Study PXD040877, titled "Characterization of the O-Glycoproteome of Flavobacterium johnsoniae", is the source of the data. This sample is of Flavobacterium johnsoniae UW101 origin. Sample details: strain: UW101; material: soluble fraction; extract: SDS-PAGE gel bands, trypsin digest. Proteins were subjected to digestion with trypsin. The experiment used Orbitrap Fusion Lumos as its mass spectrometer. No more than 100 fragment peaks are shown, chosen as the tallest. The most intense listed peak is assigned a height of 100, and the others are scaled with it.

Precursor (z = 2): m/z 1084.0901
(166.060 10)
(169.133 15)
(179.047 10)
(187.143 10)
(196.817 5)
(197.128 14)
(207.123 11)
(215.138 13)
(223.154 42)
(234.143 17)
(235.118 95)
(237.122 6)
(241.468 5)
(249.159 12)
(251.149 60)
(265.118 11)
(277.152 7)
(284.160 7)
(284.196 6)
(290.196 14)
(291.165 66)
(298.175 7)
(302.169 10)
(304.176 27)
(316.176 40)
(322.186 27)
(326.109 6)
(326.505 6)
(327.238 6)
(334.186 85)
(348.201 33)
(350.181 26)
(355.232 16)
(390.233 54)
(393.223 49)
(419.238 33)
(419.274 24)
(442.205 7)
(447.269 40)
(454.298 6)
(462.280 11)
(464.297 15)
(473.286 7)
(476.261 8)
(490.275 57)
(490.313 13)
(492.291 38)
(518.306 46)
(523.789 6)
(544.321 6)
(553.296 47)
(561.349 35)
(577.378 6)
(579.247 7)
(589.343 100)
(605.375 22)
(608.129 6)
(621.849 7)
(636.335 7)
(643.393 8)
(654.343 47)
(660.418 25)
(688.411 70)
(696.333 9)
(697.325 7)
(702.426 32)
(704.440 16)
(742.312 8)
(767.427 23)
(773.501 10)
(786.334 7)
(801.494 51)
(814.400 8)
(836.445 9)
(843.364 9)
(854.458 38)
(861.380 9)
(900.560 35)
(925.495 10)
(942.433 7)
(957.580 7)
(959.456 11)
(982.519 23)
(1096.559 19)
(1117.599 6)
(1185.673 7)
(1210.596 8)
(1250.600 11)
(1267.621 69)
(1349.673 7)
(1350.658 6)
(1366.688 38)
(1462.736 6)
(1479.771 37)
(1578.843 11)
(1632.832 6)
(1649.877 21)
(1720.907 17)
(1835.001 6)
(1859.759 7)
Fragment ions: y2 at 234.143; y3 at 291.165; y4 at 390.233; y5 at 553.296; y6 at 654.343; y7 at 767.427; y8 at 854.458; y9 at 925.495; y10 at 982.519; y11 at 1096.559; y12 at 1210.596; y13 at 1267.621; y14 at 1366.688; y15 at 1479.771; y16 at 1578.843; y17 at 1649.877; y18 at 1720.907; b2 at 197.128; b3 at 334.186; b4 at 447.269; b5 at 518.306; b6 at 589.343; b7 at 688.411; b8 at 801.494; b9 at 900.560; b10 at 957.580; b12 at 1185.673; b13²⁺ at 621.849; y6-H2O at 636.335; y8-H2O at 836.445; y13-NH3 at 1250.600; y14-NH3 at 1349.673; y15-NH3 at 1462.736; b3-H2O at 316.176; a2 at 169.133; a4 at 419.274; a5 at 490.313; a6 at 561.349; a7 at 660.418; a8 at 773.501; internal LT-CO at 187.143; internal PH-CO at 207.123; internal LT at 215.138; internal HL-CO at 223.154; internal PH at 235.118; internal TY-CO at 237.122; internal HL at 251.149; internal TY at 265.118; internal SLT-H2O at 284.160; internal AVL at 284.196; internal SLT at 302.169; internal HLA at 322.186; internal PHL at 348.201; internal LAAV at 355.232; internal HLAA at 393.223; internal PHLA at 419.238; internal PHLAA at 490.275
Possible peptides: {"VPHLAAVLVGNNGASLTYVGSK": "near certain, 99%"}
Mods: none | Precursor mass error: -6.5 ppm | Share of listed intensity explained: 79% | Backbone bonds with an ion: 19 of 21 | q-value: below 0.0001 | Taxon: Flavobacterium johnsoniae | Precursor neutral mass: 2166.166 Da